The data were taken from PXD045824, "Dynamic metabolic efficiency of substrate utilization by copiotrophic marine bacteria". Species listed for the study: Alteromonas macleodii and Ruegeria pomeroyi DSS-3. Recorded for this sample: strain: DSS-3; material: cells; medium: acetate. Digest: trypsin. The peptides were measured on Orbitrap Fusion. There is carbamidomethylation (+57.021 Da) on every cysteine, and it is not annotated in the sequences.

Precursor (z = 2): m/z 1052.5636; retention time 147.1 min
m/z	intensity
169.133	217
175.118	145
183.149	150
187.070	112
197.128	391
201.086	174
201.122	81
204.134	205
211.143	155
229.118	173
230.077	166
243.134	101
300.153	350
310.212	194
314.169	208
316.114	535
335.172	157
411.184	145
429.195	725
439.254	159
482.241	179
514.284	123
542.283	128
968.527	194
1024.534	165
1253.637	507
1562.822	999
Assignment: LDAELPVLTQMGQLIFMGK 0.99
Elemental formula: C95H158N22O27S2
Precursor error: +0.9 ppm
Bonds covered: 9 of 18
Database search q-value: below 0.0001
Species: Ruegeria pomeroyi
Order not fixed by the main ion series: L1-D2, P6-L8, T9-Q10, M11-I15, G18-K19
Peak annotations:
169.133	217	int(PV-CO)
175.118	145	?
183.149	150	int(LP-CO)
187.070	112	int(DA)
197.128	391	int(PV)
201.086	174	int(AE)
201.122	81	a2
204.134	205	y2
211.143	155	int(LP)
229.118	173	b2
230.077	166	?
243.134	101	int(EL)
300.153	350	b3
310.212	194	int(LPV)
314.169	208	int(AEL)
316.114	535	int(DAE)
335.172	157	y3
411.184	145	b4-H2O
429.195	725	b4
439.254	159	int(ELPV)
482.241	179	y4
514.284	123	a5
542.283	128	b5
968.527	194	?
1024.534	165	y9
1253.637	507	y11
1562.822	999	y14